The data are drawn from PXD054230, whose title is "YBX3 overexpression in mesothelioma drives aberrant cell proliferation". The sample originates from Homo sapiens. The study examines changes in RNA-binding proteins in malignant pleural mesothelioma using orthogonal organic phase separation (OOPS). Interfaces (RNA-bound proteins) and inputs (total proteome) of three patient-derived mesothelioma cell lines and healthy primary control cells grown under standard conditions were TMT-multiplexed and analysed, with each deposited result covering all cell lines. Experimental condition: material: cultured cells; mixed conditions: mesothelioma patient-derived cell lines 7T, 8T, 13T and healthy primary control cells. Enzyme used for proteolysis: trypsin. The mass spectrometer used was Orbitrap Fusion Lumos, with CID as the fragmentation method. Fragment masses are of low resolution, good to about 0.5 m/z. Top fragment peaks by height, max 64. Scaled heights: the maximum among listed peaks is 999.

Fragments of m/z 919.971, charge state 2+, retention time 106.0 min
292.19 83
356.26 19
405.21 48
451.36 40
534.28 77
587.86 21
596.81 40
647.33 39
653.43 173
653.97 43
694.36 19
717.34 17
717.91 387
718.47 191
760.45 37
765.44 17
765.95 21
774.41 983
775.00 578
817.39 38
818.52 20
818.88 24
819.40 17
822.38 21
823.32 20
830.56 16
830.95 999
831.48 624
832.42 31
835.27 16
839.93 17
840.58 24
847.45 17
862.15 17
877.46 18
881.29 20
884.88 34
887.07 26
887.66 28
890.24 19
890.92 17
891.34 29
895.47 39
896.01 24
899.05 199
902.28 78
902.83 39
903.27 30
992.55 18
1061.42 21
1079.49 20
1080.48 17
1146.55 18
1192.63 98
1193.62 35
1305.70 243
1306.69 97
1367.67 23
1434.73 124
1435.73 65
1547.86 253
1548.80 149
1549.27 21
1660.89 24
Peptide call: [TMTpro]-GLGTDEDSLIEIIC[Carbamidomethyl] - good
PTMs: a TMTpro tag on the N-terminus and carbamidomethylation on C14
Explained intensity: 22%
Cleavages seen: 8 of 13
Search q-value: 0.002
Observed mass: 1837.927 Da
Cleavage: one end was not made by the enzyme
Residues the ladder does not order: G1-E6
Fragment annotation:
292.19 83 y2
356.26 19 ?
405.21 48 y3
451.36 40 ?
534.28 77 y4
587.86 21 ?
596.81 40 ?
647.33 39 y5
653.43 173 ?
653.97 43 ?
694.36 19 ?
717.34 17 ?
717.91 387 ?
718.47 191 ?
760.45 37 y6
765.44 17 ?
765.95 21 ?
774.41 983 ?
775.00 578 ?
817.39 38 ?
818.52 20 ?
818.88 24 ?
819.40 17 ?
822.38 21 ?
823.32 20 ?
830.56 16 ?
830.95 999 ?
831.48 624 ?
832.42 31 ?
835.27 16 ?
839.93 17 ?
840.58 24 ?
847.45 17 ?
862.15 17 ?
877.46 18 b6
881.29 20 ?
884.88 34 ?
887.07 26 ?
887.66 28 ?
890.24 19 ?
890.92 17 ?
891.34 29 ?
895.47 39 ?
896.01 24 ?
899.05 199 ?
902.28 78 ?
902.83 39 ?
903.27 30 ?
992.55 18 b7
1061.42 21 b8-H2O
1079.49 20 b8
1080.48 17 b8 isotope
1146.55 18 ?
1192.63 98 b9
1193.62 35 b9 isotope
1305.70 243 b10
1306.69 97 b10 isotope
1367.67 23 ?
1434.73 124 b11
1435.73 65 b11 isotope
1547.86 253 b12
1548.80 149 b12 isotope
1549.27 21 ?
1660.89 24 b13